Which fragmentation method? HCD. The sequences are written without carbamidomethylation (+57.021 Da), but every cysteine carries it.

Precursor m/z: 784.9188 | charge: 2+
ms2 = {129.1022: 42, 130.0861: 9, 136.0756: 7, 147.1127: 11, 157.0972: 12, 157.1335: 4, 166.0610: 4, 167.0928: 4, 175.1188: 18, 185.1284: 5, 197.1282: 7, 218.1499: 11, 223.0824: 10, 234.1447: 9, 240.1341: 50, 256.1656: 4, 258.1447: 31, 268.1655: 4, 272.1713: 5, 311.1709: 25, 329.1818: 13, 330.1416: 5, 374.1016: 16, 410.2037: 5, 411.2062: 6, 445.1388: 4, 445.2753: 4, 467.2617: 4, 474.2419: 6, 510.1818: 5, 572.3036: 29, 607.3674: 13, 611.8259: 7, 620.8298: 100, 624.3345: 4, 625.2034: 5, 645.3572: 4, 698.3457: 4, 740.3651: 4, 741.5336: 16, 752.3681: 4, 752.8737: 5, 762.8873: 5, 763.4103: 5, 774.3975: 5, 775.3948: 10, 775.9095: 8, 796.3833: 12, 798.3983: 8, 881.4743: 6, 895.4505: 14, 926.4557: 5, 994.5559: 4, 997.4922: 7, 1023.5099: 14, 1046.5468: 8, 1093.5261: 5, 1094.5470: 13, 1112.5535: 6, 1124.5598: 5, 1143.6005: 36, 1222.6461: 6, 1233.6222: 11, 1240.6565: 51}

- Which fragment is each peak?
  129.1022 a1, 130.0861 y1-17, 147.1127 y1, 157.0972 b1, 218.1499 y2, 240.1341 b2-18, 258.1447 b2, 311.1709 b3-18, 329.1818 b3, 445.2753 y4, 467.2617 internal PPGSK, 572.3036 y11^2, 611.8259 y12-18^2, 620.8298 y12^2, 645.3572 y6, 774.3975 y7, 775.9095 precursor-18^2, 1046.5468 y10, 1124.5598 b11, 1143.6005 y11, 1222.6461 y12-18, 1240.6565 y12

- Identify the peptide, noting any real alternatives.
  [Carbamyl]-LTAPPGSKEAEVQAK (99%)

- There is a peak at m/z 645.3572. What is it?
  m/z 645.3572 is y6: the last 6 residues (AEVQAK), charge 1+.

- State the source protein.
  Adapter SH3BGRL (SH3BGRL, O75368), residues 97 to 111.